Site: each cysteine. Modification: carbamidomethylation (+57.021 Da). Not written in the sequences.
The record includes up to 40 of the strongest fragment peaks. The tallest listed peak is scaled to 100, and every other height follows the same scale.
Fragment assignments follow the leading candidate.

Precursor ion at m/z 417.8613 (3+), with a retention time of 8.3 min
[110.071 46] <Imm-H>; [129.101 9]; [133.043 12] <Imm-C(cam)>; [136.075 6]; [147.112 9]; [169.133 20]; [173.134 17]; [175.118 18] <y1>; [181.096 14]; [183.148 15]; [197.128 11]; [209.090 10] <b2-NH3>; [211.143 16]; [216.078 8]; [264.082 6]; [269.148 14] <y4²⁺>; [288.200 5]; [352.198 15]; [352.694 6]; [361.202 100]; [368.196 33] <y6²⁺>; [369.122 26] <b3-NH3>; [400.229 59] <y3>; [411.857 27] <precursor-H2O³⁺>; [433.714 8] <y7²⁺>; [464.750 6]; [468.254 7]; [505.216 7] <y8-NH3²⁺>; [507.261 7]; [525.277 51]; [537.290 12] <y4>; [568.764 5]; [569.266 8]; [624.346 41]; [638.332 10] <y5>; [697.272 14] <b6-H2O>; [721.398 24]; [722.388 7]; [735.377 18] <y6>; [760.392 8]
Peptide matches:
* QPCMPTHPQR (very high)
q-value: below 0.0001

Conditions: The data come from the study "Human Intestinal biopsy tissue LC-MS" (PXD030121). Sampled organism(s): Homo sapiens. The sample: material: colon biopsy tissue; clinical group: severe ulcerative colitis; treatment: none (no infliximab history). The protein sample was treated with trypsin for digestion. Acquisition details: instrument Orbitrap Exploris 480, fragmentation HCD.